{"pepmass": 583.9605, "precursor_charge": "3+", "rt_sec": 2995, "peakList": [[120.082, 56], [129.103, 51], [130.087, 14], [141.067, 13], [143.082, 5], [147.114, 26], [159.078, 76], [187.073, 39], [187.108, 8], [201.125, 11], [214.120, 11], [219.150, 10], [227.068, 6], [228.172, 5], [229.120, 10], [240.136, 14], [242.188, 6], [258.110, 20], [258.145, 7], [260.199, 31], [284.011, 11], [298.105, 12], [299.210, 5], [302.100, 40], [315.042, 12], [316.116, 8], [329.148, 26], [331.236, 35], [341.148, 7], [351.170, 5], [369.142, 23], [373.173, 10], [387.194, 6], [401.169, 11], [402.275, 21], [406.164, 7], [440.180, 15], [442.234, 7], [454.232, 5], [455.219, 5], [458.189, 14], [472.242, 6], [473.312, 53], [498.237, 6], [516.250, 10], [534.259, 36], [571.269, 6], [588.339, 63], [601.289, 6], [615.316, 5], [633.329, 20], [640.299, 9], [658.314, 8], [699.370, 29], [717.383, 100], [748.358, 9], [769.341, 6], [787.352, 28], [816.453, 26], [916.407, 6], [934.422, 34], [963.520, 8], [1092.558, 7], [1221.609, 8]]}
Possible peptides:
* DADVKEEFVEDAAALK [99%]
Modified residues: none; Elemental formula: C76H120N18O29; Precursor error: +7.3 ppm; Intensity explained: 82%; Bond coverage: 14 of 15; Protein: Protein unc-45 homolog A (UNC45A, Q9H3U1); Protein's organism: Homo sapiens; Observed mass: 1748.860 Da; Order taken from the database: D1-A2
Peak labels: imm(F) = 120.082, y1-H2O = 129.103, y1-NH3 = 130.087, AA internal = 143.082, y1 = 147.114, a2 = 159.078, b2 = 187.073, VE-CO internal = 201.125, AAA internal = 214.120, VK internal = 228.172, VE internal = 229.120, KE-H2O internal = 240.136, y2-H2O = 242.188, DAA internal = 258.110, KE internal = 258.145, y2 = 260.199, EDA-H2O internal = 298.105, b3 = 302.100, EDA internal = 316.116, DAAA internal = 329.148, y3 = 331.236, a4 = 373.173, b4 = 401.169, y4 = 402.275, EEF internal = 406.164, DVKE internal = 472.242, y5 = 473.312, KEEF internal = 534.259, y6 = 588.339, b6-H2O = 640.299, b6 = 658.314, y7-H2O = 699.370, y7 = 717.383, b7-H2O = 769.341, b7 = 787.352, y8 = 816.453, b8-H2O = 916.407, b8 = 934.422, y9 = 963.520, y10 = 1092.558, y11 = 1221.609

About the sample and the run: Sample organism: Homo sapiens. Note that fragmentation was by HCD.